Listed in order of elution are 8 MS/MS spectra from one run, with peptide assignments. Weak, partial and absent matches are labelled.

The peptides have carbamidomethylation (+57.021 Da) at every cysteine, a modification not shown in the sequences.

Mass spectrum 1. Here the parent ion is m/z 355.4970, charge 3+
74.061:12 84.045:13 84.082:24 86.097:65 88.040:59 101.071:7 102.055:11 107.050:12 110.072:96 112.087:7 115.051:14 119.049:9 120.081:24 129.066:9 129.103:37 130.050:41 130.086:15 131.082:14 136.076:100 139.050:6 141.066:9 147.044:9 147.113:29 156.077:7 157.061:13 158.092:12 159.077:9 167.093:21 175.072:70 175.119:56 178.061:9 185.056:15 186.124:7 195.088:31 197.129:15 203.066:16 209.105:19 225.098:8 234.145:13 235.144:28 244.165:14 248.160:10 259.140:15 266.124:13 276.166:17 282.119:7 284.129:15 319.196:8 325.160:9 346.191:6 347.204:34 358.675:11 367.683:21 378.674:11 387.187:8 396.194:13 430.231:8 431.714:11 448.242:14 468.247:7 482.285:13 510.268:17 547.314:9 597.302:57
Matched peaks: no assignments
Top hit: unidentified

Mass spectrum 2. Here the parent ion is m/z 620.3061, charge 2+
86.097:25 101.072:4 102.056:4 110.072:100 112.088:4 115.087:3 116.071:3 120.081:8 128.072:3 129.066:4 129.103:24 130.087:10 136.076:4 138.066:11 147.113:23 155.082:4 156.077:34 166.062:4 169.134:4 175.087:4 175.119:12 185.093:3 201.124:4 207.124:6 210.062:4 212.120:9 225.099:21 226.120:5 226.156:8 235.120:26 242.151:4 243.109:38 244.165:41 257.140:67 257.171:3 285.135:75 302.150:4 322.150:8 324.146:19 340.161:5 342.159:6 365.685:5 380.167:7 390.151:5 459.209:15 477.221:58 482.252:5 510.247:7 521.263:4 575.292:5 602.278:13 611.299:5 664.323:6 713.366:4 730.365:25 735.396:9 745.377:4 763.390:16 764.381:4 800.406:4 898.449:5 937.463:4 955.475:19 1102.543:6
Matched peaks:
156.077 → y1 +H
243.109 → y2 +S
380.167 → y3 +H
477.221 → y4 +P
730.365 → y7 +PGV
365.685 → y7++
898.449 → y9 +PA
955.475 → y10 +G
1102.543 → y11 +F
285.135 → b2 +HF
342.159 → b3 +G
510.247 → b5 +PA
664.323 → b7 +PG
763.390 → b8 +V
138.066 → y1-H2O
225.099 → y2-H2O
459.209 → y4-H2O
937.463 → y10-H2O
324.146 → b3-H2O
745.377 → b8-H2O
257.140 → a2
482.252 → a5
735.396 → a8
611.299 → precursor-H2O++
155.082 → internal GP
207.124 → internal PH-CO
226.120 → internal GPA
235.120 → internal PH
302.150 → internal FGP
322.150 → internal PHS
575.292 → internal PGVPHS
110.072 → imm H
120.081 → imm F
Top hit: HFGPAPGVPHSH, very strong
PTMs: none | Chemical formula: C57H78N18O14 | Explained intensity: 71% | Bonds covered: 9 of 11

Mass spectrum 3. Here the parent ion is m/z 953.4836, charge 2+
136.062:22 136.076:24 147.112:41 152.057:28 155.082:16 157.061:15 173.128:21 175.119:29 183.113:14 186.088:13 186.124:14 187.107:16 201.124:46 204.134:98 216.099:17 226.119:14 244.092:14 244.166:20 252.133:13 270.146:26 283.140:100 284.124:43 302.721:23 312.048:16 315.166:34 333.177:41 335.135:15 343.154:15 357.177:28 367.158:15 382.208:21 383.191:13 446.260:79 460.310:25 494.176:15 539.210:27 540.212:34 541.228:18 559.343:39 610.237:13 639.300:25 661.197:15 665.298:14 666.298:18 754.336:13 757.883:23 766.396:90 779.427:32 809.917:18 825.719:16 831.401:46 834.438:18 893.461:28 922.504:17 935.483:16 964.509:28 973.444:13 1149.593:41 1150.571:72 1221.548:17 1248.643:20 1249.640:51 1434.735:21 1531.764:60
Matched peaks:
147.112 → y1 +K
204.134 → y2 +G
333.177 → y3 +E
446.260 → y4 +L
559.343 → y5 +I
779.427 → y7 +GY
893.461 → y8 +N
964.509 → y9 +A
1150.571 → y11 +GQ[+0.9840]
1249.640 → y12 +V
1434.735 → y14 +GQ
1531.764 → y15 +P
766.396 → y15++
201.124 → b2 +IS
186.124 → y2-H2O
187.107 → y2-NH3
315.166 → y3-H2O
757.883 → y15-NH3++
183.113 → b2-H2O
270.146 → b3-H2O
357.177 → b4-H2O
639.300 → b7-H2O
173.128 → a2
155.082 → internal PG
186.088 → internal GQ
283.140 → internal PGQ
335.135 → internal NGY
382.208 → internal PGQV
136.076 → imm Y
Top hit: ISSSPGQVGQ[+0.9840]ANGYILEGK, strong
PTMs: deamidation on Q10 | Chemical formula: C82H132N22O30 | Explained intensity: 61% | Bonds covered: 13 of 18

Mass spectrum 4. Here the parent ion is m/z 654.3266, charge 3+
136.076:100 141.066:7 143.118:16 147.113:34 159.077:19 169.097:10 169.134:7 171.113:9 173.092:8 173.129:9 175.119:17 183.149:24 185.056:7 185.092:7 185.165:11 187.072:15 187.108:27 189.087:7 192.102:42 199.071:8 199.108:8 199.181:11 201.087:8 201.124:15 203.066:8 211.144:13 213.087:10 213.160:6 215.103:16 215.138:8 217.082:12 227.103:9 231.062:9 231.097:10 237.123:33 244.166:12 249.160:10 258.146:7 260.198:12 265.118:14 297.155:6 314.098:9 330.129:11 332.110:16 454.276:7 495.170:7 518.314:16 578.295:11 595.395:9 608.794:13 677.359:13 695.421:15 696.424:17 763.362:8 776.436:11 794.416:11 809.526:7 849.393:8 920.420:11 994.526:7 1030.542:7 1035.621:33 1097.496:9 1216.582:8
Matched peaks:
147.113 → y1 +K
260.198 → y2 +L
595.395 → y5 +HVV
809.526 → y7 +TL
1035.621 → y9 +PE
518.314 → y9++
265.118 → b2 +YT
495.170 → b4 +DD
237.123 → a2
314.098 → internal TDD-H2O
330.129 → internal DDV
332.110 → internal TDD
578.295 → internal PETLH
677.359 → internal PETLHV
136.076 → imm Y
Top hit: YTDDVDSEPETLHVVLK as its M+1 isotope, strong
PTMs: none | Chemical formula: C86H134N20O32 | Explained intensity: 37% | Bonds covered: 7 of 16

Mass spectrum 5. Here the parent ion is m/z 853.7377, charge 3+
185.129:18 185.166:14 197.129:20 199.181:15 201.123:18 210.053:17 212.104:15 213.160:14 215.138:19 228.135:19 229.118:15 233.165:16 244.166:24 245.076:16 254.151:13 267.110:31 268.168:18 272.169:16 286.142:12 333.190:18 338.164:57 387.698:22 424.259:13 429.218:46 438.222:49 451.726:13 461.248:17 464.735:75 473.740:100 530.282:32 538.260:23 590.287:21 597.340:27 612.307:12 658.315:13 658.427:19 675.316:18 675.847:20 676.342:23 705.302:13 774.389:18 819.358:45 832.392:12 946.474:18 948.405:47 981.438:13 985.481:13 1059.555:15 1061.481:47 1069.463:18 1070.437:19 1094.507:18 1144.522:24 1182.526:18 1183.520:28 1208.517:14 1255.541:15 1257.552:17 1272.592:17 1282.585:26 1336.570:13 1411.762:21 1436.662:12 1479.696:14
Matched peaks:
333.190 → y3 +GTR
461.248 → y4 +Q
590.287 → y5 +E
819.358 → y7 +ND
948.405 → y8 +E
1061.481 → y9 +L
1208.517 → y10 +M[+15.9949]
1336.570 → y11 +Q
267.110 → b2 +HE
538.260 → b5 +VTA
675.316 → b6 +H
338.164 → b6++
774.389 → b7 +V
387.698 → b7++
438.222 → b8++ +T
946.474 → b9 +A
473.740 → b9++
1059.555 → b10 +L
530.282 → b10++
675.847 → b12++ +YQ
1144.522 → y10-CH4SO
429.218 → b8-H2O++
464.735 → b9-H2O++
1479.696 → b13-H2O
185.129 → internal AL
201.123 → internal VT
229.118 → internal EV
245.076 → internal DE
Top hit: HEVTAHVTALYQM[+15.9949]LENDEQGTR as its M+1 isotope, very strong
PTMs: oxidation on M13 | Chemical formula: C107H168N32O39S | Explained intensity: 58% | Bonds covered: 15 of 21

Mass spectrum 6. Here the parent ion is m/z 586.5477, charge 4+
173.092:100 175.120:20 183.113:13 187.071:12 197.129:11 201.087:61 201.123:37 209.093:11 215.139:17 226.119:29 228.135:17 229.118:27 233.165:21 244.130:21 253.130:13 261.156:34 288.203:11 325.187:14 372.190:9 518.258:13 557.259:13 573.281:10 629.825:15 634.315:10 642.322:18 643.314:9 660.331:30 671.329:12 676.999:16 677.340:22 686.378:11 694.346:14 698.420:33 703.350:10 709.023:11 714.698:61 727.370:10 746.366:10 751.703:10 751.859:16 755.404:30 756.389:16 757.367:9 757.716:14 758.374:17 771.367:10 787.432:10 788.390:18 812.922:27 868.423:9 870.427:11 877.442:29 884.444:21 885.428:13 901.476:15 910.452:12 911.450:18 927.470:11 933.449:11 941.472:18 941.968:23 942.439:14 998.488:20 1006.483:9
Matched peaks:
261.156 → y2 +NK
518.258 → y4 +EQ
746.366 → y6 +LD
573.281 → y9++ +NER
629.825 → y10++ +L
694.346 → y11++ +E
751.859 → y12++ +D
634.315 → y15+++ +REL
676.999 → y16+++ +Q
714.698 → y17+++ +L
757.716 → y18+++ +E
201.087 → b2 +AE
727.370 → b6
244.130 → y2-NH3
372.190 → y3-NH3
941.968 → y15-H2O++
1006.483 → y16-NH3++
173.092 → a2
Top hit: AELQRELDELNERLDEQNK as its M+1 isotope, very strong
PTMs: none | Chemical formula: C96H160N30O38 | Explained intensity: 37% | Bonds covered: 12 of 18

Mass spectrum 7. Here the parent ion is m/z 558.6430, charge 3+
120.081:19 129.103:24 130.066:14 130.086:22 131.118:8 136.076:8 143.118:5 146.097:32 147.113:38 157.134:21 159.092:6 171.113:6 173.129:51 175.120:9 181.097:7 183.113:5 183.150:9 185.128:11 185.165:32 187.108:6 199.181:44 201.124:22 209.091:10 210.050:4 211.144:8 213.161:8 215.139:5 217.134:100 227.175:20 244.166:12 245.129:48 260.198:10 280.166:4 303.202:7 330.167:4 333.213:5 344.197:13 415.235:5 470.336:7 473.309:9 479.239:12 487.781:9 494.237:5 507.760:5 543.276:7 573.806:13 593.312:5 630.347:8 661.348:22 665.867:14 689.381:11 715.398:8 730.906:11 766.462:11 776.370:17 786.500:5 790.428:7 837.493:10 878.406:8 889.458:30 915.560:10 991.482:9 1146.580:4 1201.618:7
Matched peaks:
147.113 → y1 +K
303.202 → y3 +GV
473.309 → y5 +GL
766.462 → y8 +GHV
837.493 → y9 +A
487.781 → y10++ +H
573.806 → y12++ +GD
630.347 → y13++ +I
665.867 → y14++ +A
715.398 → y15++ +V
245.129 → b2 +[+26.0157]-AF
344.197 → b3 +V
415.235 → b4 +A
1201.618 → b12
129.103 → y1-H2O
130.086 → y1-NH3
217.134 → a2
120.081 → imm F
Top hit: [+26.0157]-AFVAIGDHAGHVGLGVK, moderate

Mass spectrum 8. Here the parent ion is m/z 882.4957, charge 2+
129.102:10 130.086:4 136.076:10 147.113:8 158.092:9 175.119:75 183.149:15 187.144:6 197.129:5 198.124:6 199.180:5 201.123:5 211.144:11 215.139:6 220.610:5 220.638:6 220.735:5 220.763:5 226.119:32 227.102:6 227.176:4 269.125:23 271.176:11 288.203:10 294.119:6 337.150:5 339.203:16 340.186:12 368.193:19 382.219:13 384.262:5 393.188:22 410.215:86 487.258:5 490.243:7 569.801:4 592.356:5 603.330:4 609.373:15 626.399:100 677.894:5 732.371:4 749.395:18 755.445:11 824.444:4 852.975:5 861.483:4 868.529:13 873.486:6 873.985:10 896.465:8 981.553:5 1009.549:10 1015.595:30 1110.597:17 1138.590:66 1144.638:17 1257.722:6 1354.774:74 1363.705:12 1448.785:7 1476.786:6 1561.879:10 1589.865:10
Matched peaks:
175.119 → y1 +R
288.203 → y2 +L
626.399 → y5 +PQI
755.445 → y6 +E
868.529 → y7 +L
1015.595 → y8 +F
1144.638 → y9 +E
1257.722 → y10 +L
1354.774 → y11 +P
677.894 → y11++
410.215 → b4
749.395 → b7 +PLE
896.465 → b8 +F
1009.549 → b9 +L
1138.590 → b10 +E
569.801 → b10++
1363.705 → b12 +PQ
1476.786 → b13 +I
1589.865 → b14 +L
158.092 → y1-NH3
271.176 → y2-NH3
384.262 → y3-NH3
609.373 → y5-NH3
824.444 → y14-NH3++
393.188 → b4-NH3
490.243 → b5-NH3
603.330 → b6-NH3
732.371 → b7-NH3
226.119 → a3
382.219 → a4
981.553 → a9
1110.597 → a10
1448.785 → a13
1561.879 → a14
873.486 → precursor-H2O++
873.985 → precursor-NH3++
183.149 → internal PL-CO
199.180 → internal IL-CO
211.144 → internal PL
227.102 → internal EP
227.176 → internal IL
339.203 → internal PQI
340.186 → internal PLE
487.258 → internal PLEF
Top hit: VN[-17.0265]GRPLEFLEPQILR, moderate

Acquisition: Organisms in this study: Caenorhabditis elegans and Homo sapiens. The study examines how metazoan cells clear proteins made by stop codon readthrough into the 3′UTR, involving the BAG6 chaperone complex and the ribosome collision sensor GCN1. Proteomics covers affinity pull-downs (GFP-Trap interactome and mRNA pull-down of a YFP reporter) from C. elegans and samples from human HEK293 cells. enzyme=trypsin. Fragment spectra were generated by HCD and measured on Q Exactive HF.